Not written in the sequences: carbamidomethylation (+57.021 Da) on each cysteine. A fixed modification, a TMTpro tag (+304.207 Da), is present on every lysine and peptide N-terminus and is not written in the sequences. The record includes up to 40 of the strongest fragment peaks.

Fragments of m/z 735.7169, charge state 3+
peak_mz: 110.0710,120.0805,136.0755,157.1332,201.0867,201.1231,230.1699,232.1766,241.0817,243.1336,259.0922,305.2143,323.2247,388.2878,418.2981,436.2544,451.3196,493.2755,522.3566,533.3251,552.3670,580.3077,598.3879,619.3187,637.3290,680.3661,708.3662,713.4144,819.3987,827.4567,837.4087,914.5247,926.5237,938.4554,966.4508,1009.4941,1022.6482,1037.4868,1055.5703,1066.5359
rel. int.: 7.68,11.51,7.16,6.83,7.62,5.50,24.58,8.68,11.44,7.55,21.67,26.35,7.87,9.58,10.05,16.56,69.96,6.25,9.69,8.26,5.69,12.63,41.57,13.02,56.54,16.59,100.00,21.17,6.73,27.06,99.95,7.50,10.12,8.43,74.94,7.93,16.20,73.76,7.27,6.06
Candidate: MGSGAEEAIEVNDFK
Estimated confidence: 99%
Share of listed intensity explained: 82%; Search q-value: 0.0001; Source protein: Leukocyte cell-derived chemotaxin 1 (Cnmd, Q9Z1F6); Protein positions: 104-118; Residues the ladder does not order: none
Peak assignments:
  451.32 y1
  598.39 y2
  713.41 y3
  827.46 y4
  926.52 y5
  1055.57 y6
  436.25 b1
  493.28 b2
  580.31 b3
  637.33 b4
  708.37 b5
  837.41 b6
  966.45 b7
  1037.49 b8
  619.32 b4-H2O
  819.40 b6-H2O
  938.46 a7
  1009.49 a8
  201.09 int. AE
  241.08 int. EE-H2O
  243.13 int. IE
  259.09 int. EE
  120.08 immonium F
  305.21 intact tag

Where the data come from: The biological material was derived from Mus musculus. Sample details: material: chondrocytes; extract: total protein (unenriched); fraction: 07. The peptides come from proteins digested with trypsin. Instrument of acquisition: Orbitrap Fusion Lumos.